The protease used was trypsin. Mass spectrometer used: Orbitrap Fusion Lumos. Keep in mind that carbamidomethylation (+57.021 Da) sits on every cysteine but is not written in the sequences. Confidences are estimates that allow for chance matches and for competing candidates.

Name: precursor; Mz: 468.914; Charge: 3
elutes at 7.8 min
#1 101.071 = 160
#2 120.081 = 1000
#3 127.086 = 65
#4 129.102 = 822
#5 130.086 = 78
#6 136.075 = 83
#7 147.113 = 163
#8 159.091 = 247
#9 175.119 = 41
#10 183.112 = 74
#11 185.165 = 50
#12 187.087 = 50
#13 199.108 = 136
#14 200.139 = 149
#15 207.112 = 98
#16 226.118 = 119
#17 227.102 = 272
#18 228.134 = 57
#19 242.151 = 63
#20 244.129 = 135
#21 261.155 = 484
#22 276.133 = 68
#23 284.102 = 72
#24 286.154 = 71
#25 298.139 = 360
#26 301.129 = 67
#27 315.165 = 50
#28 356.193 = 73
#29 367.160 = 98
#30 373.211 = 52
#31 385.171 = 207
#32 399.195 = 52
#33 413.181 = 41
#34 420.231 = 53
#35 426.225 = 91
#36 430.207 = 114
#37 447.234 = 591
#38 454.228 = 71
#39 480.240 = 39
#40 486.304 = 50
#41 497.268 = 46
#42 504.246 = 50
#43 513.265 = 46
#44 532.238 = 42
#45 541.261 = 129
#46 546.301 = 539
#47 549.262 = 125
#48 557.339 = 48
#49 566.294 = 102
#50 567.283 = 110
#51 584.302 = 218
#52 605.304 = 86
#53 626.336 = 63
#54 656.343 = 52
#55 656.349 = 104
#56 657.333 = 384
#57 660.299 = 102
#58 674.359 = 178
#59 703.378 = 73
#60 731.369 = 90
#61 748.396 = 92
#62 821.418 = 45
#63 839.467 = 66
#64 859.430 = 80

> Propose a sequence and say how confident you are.
* AKPEASFQVWNK, probability 99%

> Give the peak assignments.
147.113 = y1+ +K, 261.155 = y2+ +N, 447.234 = y3+ +W, 546.301 = y4+ +V, 674.359 = y5+ +Q, 200.139 = b2+ +AK, 497.268 = b5+ +PEA, 584.302 = b6+ +S, 731.369 = b7+ +F, 859.430 = b8+ +Q, 129.102 = y1-H2O+, 130.086 = y1-NH3+, 244.129 = y2-NH3+, 430.207 = y3-NH3+, 657.333 = y5-NH3+, 183.112 = b2-NH3+, 480.240 = b5-NH3+, 566.294 = b6-H2O+, 703.378 = a7+, 199.108 = internal PE-CO, 227.102 = internal PE, 228.134 = internal QV, 276.133 = internal FQ, 286.154 = internal VW, 298.139 = internal PEA, 301.129 = internal WN, 385.171 = internal PEAS, 532.238 = internal PEASF, 660.299 = internal PEASFQ, 101.071 = imm. Q, 120.081 = imm. F, 159.091 = imm. W

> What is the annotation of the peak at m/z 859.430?
For m/z 859.430, the assignment is b8+: the first 8 residues (AKPEASFQ), charge 1+.

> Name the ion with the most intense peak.
m/z 120.081, ion imm. F, the immonium ion of phenylalanine.